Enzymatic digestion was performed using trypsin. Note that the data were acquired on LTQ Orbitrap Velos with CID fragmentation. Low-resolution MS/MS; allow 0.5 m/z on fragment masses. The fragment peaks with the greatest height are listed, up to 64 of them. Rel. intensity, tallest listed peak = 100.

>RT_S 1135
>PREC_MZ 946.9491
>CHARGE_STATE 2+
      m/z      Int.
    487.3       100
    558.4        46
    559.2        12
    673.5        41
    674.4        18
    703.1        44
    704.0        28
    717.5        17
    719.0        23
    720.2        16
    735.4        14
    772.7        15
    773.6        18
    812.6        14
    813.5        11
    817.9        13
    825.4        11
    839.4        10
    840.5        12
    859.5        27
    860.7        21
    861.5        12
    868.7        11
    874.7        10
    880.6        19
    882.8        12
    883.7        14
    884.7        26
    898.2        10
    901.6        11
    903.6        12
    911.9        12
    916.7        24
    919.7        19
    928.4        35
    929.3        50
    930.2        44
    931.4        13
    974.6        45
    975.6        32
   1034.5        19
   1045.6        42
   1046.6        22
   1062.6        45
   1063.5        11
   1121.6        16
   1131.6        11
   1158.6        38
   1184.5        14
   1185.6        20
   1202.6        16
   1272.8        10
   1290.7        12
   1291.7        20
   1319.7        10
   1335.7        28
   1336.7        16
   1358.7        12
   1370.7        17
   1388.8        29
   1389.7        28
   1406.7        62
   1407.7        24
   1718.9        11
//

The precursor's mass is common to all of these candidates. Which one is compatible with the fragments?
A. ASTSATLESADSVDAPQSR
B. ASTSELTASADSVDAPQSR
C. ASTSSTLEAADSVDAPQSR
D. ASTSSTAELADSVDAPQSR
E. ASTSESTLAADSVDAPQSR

Best fit: D

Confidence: 99%
Matched peaks: {"487.3": "y4", "558.4": "y5", "673.5": "y6", "859.5": "y8", "974.6": "y9", "1045.6": "y10", "1158.6": "y11", "1358.7": "y13", "735.4": "b8", "919.7": "b10", "1034.5": "b11", "1121.6": "b12", "1335.7": "b14", "1406.7": "b15", "1718.9": "b18", "717.5": "b8-H2O", "901.6": "b10-H2O", "1202.6": "b13-H2O", "1388.8": "b15-H2O", "674.4": "y6 isotope", "975.6": "y9 isotope", "1046.6": "y10 isotope", "1336.7": "b14 isotope", "1389.7": "b15-H2O isotope", "1407.7": "b15 isotope"}